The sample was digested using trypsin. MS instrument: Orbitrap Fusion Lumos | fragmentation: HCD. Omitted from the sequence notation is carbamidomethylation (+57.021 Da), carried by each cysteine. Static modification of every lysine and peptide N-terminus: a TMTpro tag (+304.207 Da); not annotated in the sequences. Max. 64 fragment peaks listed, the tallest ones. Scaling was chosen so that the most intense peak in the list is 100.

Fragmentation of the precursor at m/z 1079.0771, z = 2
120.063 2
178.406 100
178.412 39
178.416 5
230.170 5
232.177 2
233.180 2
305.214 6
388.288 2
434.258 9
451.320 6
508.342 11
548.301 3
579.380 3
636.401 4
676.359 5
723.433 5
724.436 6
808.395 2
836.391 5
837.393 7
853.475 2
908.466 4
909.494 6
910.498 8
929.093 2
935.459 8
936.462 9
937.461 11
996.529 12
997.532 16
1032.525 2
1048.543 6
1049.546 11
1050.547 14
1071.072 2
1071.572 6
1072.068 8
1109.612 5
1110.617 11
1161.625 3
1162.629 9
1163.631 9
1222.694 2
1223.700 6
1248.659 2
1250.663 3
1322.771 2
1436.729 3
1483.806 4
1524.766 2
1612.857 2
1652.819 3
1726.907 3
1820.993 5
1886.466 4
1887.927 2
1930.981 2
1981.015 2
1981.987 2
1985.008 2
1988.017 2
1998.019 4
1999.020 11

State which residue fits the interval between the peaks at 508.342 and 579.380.
Gap of 71.038 observed, consistent with residue mass 71.037 for alanine (A).

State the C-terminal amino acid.
Lysine [K].

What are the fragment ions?
| m/z | ion |
|---|---|
| 451.320 | y1+ +K |
| 508.342 | y2+ +G |
| 579.380 | y3+ +A |
| 636.401 | y4+ +G |
| 723.433 | y5+ +S |
| 909.494 | y7+ +GE |
| 996.529 | y8+ +S |
| 1109.612 | y9+ +I |
| 1222.694 | y10+ +I |
| 434.258 | b1+ +E |
| 548.301 | b2+ +N |
| 676.359 | b3+ +Q |
| 836.391 | b4+ +C |
| 935.459 | b5+ +V |
| 1048.543 | b6+ +I |
| 1161.625 | b7+ +I |
| 1248.659 | b8+ +S |
| 808.395 | a4+ |
| 305.214 | whole tag |
| 936.462 | b5+ M+1 |

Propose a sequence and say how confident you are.
ENQCVIISGESGAGK
Chance of being right: 0.99
Also possible: none close

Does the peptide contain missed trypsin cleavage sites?
Count: 0.

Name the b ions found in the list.
b1, b2, b3, b4, b5, b6, b7 and b8.

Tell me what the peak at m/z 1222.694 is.
mz=1222.694; ion=y10+; description=the last 10 residues (IISGESGAGK), charge 1+